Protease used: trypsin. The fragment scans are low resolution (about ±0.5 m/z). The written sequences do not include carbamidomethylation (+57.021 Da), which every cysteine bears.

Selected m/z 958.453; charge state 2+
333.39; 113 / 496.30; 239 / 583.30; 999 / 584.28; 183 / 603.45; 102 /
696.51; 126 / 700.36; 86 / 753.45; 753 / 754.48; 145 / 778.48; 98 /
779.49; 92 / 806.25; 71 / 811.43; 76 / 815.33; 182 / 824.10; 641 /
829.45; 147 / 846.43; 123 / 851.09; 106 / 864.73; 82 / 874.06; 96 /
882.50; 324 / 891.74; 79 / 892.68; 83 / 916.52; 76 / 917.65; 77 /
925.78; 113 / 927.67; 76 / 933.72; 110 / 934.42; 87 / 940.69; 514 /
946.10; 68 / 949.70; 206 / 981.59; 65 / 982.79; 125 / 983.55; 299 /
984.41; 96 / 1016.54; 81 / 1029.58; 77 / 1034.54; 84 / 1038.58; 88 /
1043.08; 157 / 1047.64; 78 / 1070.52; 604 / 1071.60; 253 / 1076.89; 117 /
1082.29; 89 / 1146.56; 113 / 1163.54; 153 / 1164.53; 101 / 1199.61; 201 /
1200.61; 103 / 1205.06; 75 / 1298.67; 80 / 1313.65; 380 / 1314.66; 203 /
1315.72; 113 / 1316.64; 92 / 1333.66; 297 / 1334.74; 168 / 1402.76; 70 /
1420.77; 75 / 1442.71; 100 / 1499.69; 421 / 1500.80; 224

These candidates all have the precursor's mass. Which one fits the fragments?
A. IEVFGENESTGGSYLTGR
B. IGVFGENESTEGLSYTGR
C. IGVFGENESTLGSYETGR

B, i.e. IGVFGENESTEGLSYTGR. Counting the matched b and y ions gives 4 for A, 20 for B and 14 for C.

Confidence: 99%
Ions assigned:
496.30: y4
583.30: y5
696.51: y6
753.45: y7
882.50: y8
983.55: y9
1070.52: y10
1199.61: y11
1313.65: y12
1442.71: y13
1499.69: y14
824.10: y15(2+)
603.45: b6
846.43: b8
1034.54: b10
1163.54: b11
1333.66: b13
1420.77: b14
700.36: b7-NH3
829.45: b8-NH3
916.52: b9-NH3
1016.54: b10-H2O
1146.56: b11-NH3
1402.76: b14-H2O
949.70: precursor-H2O(2+)
584.28: y5 isotope
754.48: y7 isotope
984.41: y9 isotope
1071.60: y10 isotope
1164.53: b11 isotope
1200.61: y11 isotope
1314.66: y12 isotope
1334.74: b13 isotope
1500.80: y14 isotope